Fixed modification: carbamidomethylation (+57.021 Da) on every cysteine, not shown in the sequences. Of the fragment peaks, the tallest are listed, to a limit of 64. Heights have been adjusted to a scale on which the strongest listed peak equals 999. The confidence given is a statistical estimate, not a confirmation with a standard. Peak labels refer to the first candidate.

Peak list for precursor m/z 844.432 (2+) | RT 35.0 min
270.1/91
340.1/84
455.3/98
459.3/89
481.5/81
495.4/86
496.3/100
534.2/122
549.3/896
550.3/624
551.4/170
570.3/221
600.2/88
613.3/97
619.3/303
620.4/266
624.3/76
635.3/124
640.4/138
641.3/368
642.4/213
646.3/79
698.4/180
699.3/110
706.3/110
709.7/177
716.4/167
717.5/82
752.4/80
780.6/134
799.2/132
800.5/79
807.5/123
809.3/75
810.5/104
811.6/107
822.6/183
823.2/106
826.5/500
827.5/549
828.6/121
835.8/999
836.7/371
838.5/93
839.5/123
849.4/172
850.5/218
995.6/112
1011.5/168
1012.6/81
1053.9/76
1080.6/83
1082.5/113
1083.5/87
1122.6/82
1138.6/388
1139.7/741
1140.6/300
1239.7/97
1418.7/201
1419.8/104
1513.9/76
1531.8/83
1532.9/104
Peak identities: {"549.3": "y4", "850.5": "y7", "1080.6": "y9", "1418.7": "y12", "1531.8": "y13", "495.4": "b4", "838.5": "b7", "1139.7": "b10", "646.3": "y5-H2O", "481.5": "y8-H2O^2+", "1122.6": "b10-NH3", "835.8": "p-H2O^2+", "1140.6": "b10 iso1", "1419.8": "y12 iso1"}
Matches:
#1 RLPQLTEGQ[Deamidated]DLTCR	weak
#2 RLPQ[Deamidated]LTEGQDLTCR	very weak
Measured neutral mass: 1686.849 Da

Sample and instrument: Sample source (organism): Cutibacterium granulosum DSM 20700. Enzyme used for proteolysis: trypsin. Mass spectrometer: Orbitrap Fusion Lumos. Fragmentation method: CID. Fragment m/z values are accurate only to about 0.5.